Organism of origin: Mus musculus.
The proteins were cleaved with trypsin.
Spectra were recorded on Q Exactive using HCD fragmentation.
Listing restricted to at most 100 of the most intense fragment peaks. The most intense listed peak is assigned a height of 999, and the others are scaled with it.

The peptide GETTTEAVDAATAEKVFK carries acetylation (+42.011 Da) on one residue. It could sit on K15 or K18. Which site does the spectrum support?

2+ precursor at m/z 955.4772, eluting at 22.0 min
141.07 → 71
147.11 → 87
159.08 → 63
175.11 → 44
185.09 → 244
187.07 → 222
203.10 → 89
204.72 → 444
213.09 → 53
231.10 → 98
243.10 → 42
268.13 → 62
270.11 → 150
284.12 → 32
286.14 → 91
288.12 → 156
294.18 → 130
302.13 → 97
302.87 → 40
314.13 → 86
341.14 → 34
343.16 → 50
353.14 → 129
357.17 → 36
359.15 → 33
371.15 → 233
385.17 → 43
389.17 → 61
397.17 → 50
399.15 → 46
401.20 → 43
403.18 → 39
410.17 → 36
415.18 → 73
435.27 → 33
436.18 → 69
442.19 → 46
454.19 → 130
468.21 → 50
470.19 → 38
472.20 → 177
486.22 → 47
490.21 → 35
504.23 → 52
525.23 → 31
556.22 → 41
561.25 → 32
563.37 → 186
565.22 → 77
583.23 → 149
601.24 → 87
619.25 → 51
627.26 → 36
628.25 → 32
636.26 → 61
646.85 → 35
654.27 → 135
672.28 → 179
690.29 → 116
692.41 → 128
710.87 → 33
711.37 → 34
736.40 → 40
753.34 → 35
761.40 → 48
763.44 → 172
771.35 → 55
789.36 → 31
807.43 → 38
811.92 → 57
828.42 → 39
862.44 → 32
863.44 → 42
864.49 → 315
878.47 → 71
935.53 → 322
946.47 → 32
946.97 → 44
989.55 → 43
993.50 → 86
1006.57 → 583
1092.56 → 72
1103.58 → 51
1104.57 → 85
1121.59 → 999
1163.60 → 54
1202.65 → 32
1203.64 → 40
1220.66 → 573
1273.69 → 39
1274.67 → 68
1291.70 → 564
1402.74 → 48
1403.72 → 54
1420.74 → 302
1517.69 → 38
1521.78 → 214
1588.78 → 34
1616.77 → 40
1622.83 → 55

Ion evidence (y(1) at 147.11, y(2) at 294.18 and b(16) at 1616.77) fits K15, not K18. K15 is the modified position, so the peptide reads GETTTEAVDAATAEK[Acetyl]VFK.

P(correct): 90%
Marked peaks: 147.11 = y(1), 294.18 = y(2), 563.37 = y(4), 692.41 = y(5), 763.44 = y(6), 864.49 = y(7), 935.53 = y(8), 1006.57 = y(9), 1121.59 = y(10), 1220.66 = y(11), 1291.70 = y(12), 1420.74 = y(13), 710.87 = y(13)++, 1521.78 = y(14), 761.40 = y(14)++, 1622.83 = y(15), 811.92 = y(15)++, 862.44 = y(16)++, 187.07 = b(2), 288.12 = b(3), 389.17 = b(4), 490.21 = b(5), 619.25 = b(6), 690.29 = b(7), 789.36 = b(8), 1517.69 = b(15), 1616.77 = b(16), 989.55 = y(9)-NH3, 1103.58 = y(10)-H2O, 1104.57 = y(10)-NH3, 1202.65 = y(11)-H2O, 1203.64 = y(11)-NH3, 1273.69 = y(12)-H2O, 1274.67 = y(12)-NH3, 1402.74 = y(13)-H2O, 1403.72 = y(13)-NH3, 270.11 = b(3)-H2O, 371.15 = b(4)-H2O, 472.20 = b(5)-H2O, 601.24 = b(6)-H2O, 672.28 = b(7)-H2O, 771.35 = b(8)-H2O, 159.08 = a(2), 1588.78 = a(16), 946.47 = p-H2O++, 946.97 = p-NH3++, 175.11 = int TT-CO, 185.09 = int TT-H2O, 203.10 = int TT, 213.09 = int ET-H2O, 231.10 = int ET, 284.12 = int TEA-H2O, 286.14 = int AVD, 302.13 = int TEA, 401.20 = int TEAV, 403.18 = int TTEA, 415.18 = int EAVD, 711.37 = y(13)++ 13C